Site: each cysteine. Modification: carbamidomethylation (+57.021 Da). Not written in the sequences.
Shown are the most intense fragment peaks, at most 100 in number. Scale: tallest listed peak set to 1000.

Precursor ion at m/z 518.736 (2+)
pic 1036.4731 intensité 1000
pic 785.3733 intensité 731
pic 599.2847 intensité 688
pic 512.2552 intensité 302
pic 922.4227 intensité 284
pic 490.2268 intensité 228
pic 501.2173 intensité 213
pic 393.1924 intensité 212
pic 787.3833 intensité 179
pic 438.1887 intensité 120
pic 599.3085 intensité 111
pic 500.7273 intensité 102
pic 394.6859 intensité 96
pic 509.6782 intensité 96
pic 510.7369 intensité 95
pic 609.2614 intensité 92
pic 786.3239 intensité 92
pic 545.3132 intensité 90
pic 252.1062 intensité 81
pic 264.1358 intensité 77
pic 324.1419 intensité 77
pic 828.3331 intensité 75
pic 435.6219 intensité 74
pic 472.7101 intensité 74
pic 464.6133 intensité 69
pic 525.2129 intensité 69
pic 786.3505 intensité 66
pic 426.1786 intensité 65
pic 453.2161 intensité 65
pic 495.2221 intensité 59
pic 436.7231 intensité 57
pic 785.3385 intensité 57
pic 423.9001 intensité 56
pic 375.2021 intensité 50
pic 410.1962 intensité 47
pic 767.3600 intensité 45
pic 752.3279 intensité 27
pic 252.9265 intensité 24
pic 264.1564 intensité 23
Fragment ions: 375.2021: y3 +AER, 512.2552: y4 +H, 599.2847: y5 +S, 785.3733: y6 +W, 393.1924: y6++, 922.4227: y7 +H, 490.2268: y8++ +G, 252.1062: b3 +GGH, 438.1887: b4 +W, 525.2129: b5 +S, 495.2221: y4-NH3, 767.3600: y6-H2O, 1036.4731: p, 324.1419: HW internal
Top candidate: GGHWSHAER
Chance of being right: 0.99
Mods: none
Molecular formula: C44H61N17O13
Calculated mass: 1035.4635 Da
Matched intensity: 66%
Bonds covered: 6 of 8
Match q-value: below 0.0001
Protein's organism: Caulobacter vibrioides
Precursor neutral mass: 1035.457 Da
Residues the ladder does not order: A7-R9

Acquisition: Organism of origin: Caulobacter vibrioides NA1000. Sample conditions: strain: NA1000; medium: PYE. Digestion protease: trypsin. Spectra from timsTOF Pro.